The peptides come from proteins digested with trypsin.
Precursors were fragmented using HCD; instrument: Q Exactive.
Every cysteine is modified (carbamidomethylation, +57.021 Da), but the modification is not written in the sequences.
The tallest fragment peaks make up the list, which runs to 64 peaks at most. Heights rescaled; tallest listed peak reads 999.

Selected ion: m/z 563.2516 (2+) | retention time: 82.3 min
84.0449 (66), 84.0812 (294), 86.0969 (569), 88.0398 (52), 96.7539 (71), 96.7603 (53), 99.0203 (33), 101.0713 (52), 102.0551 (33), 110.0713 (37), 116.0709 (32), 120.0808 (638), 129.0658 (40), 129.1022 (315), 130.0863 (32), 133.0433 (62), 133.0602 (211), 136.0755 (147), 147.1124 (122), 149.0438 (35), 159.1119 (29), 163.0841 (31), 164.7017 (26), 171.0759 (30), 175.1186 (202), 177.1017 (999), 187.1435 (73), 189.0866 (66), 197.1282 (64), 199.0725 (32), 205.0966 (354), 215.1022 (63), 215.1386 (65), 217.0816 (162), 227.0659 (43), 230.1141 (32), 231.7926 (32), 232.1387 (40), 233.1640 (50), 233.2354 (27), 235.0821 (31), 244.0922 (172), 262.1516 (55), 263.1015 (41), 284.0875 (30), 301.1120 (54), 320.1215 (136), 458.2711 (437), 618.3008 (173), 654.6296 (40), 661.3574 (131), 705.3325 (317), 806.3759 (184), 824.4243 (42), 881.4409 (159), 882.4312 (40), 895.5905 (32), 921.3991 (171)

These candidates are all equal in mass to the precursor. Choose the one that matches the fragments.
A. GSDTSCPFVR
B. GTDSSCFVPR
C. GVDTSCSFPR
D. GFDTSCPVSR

Selected: D, GFDTSCPVSR. Matched fragment ions of the b and y series: 1 for A, 1 for B, 1 for C and 9 for D.

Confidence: 99%
Ions assigned: 175.1186 is y1; 262.1516 is y2; 458.2711 is y4; 618.3008 is y5; 705.3325 is y6; 806.3759 is y7; 921.3991 is y8; 205.0966 is b2; 320.1215 is b3; 177.1017 is a2; 171.0759 is internal-TS-H2O; 189.0866 is internal-TS; 197.1282 is internal-PV; 199.0725 is internal-DT-H2O; 217.0816 is internal-DT; 263.1015 is internal-FD; 88.0398 is immonium D; 120.0808 is immonium F; 133.0433 is immonium C(cam)